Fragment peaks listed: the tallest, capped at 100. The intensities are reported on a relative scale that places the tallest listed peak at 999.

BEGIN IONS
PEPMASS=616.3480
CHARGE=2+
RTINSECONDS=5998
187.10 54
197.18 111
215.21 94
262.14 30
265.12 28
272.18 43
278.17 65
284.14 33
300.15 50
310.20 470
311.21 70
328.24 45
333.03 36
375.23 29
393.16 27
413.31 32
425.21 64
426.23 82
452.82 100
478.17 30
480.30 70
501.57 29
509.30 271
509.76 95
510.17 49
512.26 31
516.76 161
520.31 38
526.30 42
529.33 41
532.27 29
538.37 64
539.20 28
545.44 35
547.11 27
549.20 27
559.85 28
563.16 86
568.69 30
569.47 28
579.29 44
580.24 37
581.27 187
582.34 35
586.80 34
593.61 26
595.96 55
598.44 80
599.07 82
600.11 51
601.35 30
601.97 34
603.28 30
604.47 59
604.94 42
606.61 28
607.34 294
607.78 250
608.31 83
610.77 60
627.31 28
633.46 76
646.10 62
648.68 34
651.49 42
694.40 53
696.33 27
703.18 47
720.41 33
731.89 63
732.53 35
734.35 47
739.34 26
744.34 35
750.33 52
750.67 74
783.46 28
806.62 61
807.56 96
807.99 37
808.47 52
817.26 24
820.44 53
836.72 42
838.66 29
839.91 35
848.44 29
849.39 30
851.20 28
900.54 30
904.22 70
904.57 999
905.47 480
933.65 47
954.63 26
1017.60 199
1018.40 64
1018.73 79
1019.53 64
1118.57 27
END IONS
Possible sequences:
* LTLPLLTSDMK 99%
Chemical formula: C55H98N12O17S
Calculated mass: 1230.6894 Da
Bond coverage: 8 of 10
Protein: Uncharacterized protein (AB1Y20_001598, A0AB34K876)
Position in protein: 645-655
Species: Prymnesium parvum
Observed mass: 1230.681 Da
Residues whose order the peaks leave open: L1-T2, M10-K11
Fragment assignments: y2 +MK 278.17, y3 +D 393.16, y4 +S 480.30, y5 +T 581.27, y6 +L 694.40, y7 +L 807.56, y8 +P 904.57, y8++ 452.82, y9 +L 1017.60, y9++ 509.30, b2 +LT 215.21, b3 +L 328.24, b5 +PL 538.37, b6 +L 651.49, b9 +TSD 954.63, y3-H2O 375.23, b2-H2O 197.18, b3-H2O 310.20, b6-H2O 633.46, p-H2O++ 607.34, b5 iso1 539.20, y5 iso1 582.34, y8 iso1 905.47, y9 iso1 1018.40

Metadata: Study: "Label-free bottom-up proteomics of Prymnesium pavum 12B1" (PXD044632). The sample originates from Prymnesium parvum. Recorded for this sample: strain: 12B1; material: lyophilized cell pellet; extract: tryptic peptides (urea/SDS lysate). Protease: trypsin. Instrument = Orbitrap Fusion; fragmentation = CID. Fragments were measured at unit resolution, so match them within 0.5 m/z.